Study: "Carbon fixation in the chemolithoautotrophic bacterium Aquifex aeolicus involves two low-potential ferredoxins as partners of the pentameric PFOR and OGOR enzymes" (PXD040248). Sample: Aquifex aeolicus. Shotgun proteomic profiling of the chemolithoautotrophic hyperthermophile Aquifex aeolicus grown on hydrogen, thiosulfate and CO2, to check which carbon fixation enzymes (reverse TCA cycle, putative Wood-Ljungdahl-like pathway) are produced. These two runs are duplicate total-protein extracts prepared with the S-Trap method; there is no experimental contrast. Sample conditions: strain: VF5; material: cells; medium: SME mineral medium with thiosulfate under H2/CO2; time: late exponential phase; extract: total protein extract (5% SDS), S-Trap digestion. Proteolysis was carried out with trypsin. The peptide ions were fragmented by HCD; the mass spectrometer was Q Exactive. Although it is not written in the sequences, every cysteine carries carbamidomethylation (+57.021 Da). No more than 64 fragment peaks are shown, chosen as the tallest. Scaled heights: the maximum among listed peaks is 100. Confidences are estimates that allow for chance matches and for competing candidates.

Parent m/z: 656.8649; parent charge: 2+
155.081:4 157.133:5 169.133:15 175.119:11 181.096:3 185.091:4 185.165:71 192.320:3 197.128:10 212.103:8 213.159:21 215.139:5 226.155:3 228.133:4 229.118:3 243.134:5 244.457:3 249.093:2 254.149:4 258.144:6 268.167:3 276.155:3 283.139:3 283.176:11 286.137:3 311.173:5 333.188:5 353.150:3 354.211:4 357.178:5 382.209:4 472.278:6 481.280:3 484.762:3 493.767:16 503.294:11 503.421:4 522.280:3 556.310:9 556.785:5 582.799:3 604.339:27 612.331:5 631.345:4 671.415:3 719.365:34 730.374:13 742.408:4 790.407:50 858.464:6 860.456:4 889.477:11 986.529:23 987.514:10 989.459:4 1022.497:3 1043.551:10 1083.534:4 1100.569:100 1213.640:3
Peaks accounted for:
155.081	internal GP
169.133	internal PV-CO
175.119	y(1)+
185.165	a(2)+
197.128	internal PV
212.103	internal GGP
213.159	b(2)+
215.139	internal LT
228.133	internal IGG
254.149	internal GPV
268.167	internal PVA
286.137	internal VAD
311.173	internal GGPV
333.188	y(3)+
484.762	y(10)-H2O++
493.767	y(10)++
503.294	y(5)+
522.280	y(11)++
604.339	y(6)+
719.365	y(7)+
790.407	y(8)+
889.477	y(9)+
986.529	y(10)+
1043.551	y(11)+
1083.534	y(12)-NH3+
1100.569	y(12)+
1213.640	y(13)+
Matches:
  VIGGPVADTGLTGR, 99%
Elemental formula: C56H97N17O19
Calculated monoisotopic mass: 1311.7147 Da
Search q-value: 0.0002
Protein: S-adenosylmethionine synthase (metK, O67222)
Taxon: Aquifex aeolicus
Neutral mass: 1311.715 Da
Cleavage: one end was not made by the enzyme
Order not shown by the fragments: G10-L11, T12-G13